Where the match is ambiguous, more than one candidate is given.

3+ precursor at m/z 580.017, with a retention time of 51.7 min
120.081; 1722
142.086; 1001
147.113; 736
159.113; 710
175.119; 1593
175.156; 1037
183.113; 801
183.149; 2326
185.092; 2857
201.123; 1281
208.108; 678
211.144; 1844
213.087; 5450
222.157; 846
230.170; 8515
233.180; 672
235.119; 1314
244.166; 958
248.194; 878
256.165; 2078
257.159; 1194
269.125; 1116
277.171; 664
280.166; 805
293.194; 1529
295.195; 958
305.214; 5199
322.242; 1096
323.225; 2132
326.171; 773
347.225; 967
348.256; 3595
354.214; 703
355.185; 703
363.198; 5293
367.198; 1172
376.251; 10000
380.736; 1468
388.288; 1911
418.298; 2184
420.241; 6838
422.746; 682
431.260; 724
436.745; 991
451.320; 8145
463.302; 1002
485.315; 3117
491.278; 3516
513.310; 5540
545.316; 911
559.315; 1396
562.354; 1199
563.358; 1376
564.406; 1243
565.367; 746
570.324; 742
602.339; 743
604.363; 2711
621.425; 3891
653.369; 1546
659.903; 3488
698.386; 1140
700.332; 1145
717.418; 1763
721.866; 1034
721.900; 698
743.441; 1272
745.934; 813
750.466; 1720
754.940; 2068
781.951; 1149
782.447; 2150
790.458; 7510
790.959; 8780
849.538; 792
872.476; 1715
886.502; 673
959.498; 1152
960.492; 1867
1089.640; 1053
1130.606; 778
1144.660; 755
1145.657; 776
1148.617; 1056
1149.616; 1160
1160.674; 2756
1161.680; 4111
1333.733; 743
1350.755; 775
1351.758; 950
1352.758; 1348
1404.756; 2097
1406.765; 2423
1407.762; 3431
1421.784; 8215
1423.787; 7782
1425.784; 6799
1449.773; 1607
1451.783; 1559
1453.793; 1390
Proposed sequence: [TMTpro]-DALREVEGLK[TMTpro] (99%)
Mods: a TMTpro tag on the N-terminus and a TMTpro tag on K10
Molecular formula: C64[13C]14H134N16[15N]4O23
Calculated monoisotopic mass: 1737.0282 Da
Intensity explained: 20%
Backbone bonds with an ion: 9 of 9
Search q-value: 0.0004
Species: Rattus norvegicus
Peak annotations: y(1) at 451.320, b(1) at 420.241, cleaved tag at 305.214, y(3) at 621.425, b(2) at 491.278, y(9)++ at 659.903, b(3) at 604.363, y(4) at 750.466, b(5)-NH3 at 872.476, b(4)++ at 380.736, b(7)++ at 559.315, b(4)-NH3 at 743.441, y(2) at 564.406, b(5)-NH3++ at 436.745, y(5) at 849.538

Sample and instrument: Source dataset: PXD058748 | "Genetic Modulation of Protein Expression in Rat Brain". The analysed material came from Rattus norvegicus. Experimental condition: material: whole brain. Cleavage enzyme: trypsin. Spectra were acquired by HCD fragmentation; the instrument was Orbitrap Fusion.